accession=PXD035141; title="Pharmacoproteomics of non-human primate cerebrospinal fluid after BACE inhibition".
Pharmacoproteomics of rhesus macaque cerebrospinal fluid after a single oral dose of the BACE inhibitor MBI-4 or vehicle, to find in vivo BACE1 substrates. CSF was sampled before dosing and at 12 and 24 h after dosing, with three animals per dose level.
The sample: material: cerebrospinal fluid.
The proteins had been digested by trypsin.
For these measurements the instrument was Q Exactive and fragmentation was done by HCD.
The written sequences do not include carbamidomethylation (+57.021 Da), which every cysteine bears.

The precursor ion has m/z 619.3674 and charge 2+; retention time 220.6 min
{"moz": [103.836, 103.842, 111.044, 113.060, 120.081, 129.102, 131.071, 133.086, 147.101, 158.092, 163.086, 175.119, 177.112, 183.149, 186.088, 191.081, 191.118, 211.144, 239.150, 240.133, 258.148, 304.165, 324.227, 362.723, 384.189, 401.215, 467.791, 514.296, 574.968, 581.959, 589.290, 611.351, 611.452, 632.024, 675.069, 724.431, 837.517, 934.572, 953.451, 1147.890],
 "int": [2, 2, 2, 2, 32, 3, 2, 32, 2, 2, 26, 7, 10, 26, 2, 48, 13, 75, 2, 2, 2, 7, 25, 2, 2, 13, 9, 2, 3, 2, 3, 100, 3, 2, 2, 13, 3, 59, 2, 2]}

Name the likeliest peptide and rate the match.
1. (carb)-FIPLIPIPER | probable, 90%

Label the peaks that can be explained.
175.119 -> y_1, 611.351 -> y_5, 362.723 -> y_6^2, 467.791 -> y_8^2, 191.081 -> b_1, 304.165 -> b_2, 401.215 -> b_3, 514.296 -> b_4, 724.431 -> b_6, 837.517 -> b_7, 934.572 -> b_8, 158.092 -> y_1-NH3, 384.189 -> y_3-NH3, 163.086 -> a_1, 183.149 -> internal IP-CO, 211.144 -> internal IP, 324.227 -> internal IPL, 120.081 -> imm F

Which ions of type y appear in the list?
y1, y5, y6 and y8.